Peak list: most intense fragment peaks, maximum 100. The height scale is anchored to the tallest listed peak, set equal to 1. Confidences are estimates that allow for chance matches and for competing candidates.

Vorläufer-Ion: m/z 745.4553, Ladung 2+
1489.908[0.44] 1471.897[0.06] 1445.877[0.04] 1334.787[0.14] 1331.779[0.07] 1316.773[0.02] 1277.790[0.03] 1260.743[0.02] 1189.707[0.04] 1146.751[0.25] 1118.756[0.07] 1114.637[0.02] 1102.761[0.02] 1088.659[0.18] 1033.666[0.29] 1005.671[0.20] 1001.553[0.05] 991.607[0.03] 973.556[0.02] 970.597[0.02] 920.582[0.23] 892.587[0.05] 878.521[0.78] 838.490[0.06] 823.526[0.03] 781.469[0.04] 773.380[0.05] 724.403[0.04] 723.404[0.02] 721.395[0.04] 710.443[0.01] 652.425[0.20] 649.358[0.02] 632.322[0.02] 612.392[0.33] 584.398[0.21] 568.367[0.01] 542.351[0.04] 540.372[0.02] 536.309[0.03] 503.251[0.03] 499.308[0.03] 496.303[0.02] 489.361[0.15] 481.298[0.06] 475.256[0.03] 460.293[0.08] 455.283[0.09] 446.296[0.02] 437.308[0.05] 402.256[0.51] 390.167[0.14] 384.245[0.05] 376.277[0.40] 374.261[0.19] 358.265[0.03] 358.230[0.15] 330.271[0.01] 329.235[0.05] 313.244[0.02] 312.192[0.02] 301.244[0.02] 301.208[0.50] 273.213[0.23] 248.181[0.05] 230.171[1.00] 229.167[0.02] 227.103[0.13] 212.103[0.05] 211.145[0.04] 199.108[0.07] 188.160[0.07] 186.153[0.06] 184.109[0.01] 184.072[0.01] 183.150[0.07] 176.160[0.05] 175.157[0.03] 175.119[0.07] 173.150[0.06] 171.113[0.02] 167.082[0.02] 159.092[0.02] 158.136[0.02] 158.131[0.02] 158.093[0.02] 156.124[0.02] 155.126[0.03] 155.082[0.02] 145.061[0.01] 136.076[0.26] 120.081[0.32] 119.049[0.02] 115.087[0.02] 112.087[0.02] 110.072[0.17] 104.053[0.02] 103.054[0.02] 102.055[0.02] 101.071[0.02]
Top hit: [TMT6plex]-ATPIPEYLK[TMT6plex] (99%)
PTMs: a TMT 6/10/11-plex tag on the N-terminus and a TMT 6/10/11-plex tag on K9
Monoisotopic mass: 1488.8958 Da
Share of listed intensity explained: 64%
Bond coverage: 8 of 8
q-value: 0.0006
Protein: DDB1- and CUL4-associated factor 16 (DCAF16, Q9NXF7)
Position in protein: 159-167
Protein's organism: Homo sapiens
Measured neutral mass: 1488.896 Da
Explained peaks: immonium E 102.055, immonium Y 136.076, int(TP-CO) 171.113, int(PI-CO) 183.150, int(TP) 199.108, int(PI) 211.145, int(PE) 227.103, whole tag 230.171, a1 273.213, b1 301.208, int(TPI) 312.192, y1-H2O 358.265, a2 374.261, y1 376.277, b2-H2O 384.245, int(PEY) 390.167, b2 402.256, b3-H2O 481.298, y2 489.361, y6++ 496.303, b3 499.308, int(IPEY) 503.251, a4 584.398, b4 612.392, y3 652.425, y4 781.469, b6 838.490, y5 878.521, a7 973.556, y6 991.607, b7 1001.553, y7 1088.659, b8 1114.637, y8 1189.707, p 1489.908

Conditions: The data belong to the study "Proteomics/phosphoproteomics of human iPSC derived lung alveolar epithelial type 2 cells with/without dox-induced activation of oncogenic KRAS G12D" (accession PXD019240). The specimen is from Homo sapiens. Tryptic digestion, TMT 10-plex labelling of eight samples, pooling, basic reversed-phase HPLC into 12 fractions; each fraction analysed directly for proteome and after phosphopeptide enrichment; HCD on Q Exactive HF-X; MaxQuant/Andromeda peak lists. Experimental condition: strain: iPSC line with NKX2-1 GFP and SFTPC tdTomato reporters; material: iPSC-derived alveolar epithelial type 2 cells; genotype: doxycycline-inducible KRAS G12D in AAVS1; extract: whole proteome; tmt mix: doxycycline vs vehicle. Peptides were generated by digestion with trypsin. The experiment used Q Exactive HF-X as its mass spectrometer. These are deconvoluted peaks, so an ion of higher charge, the precursor included, can appear at its 1+ m/z.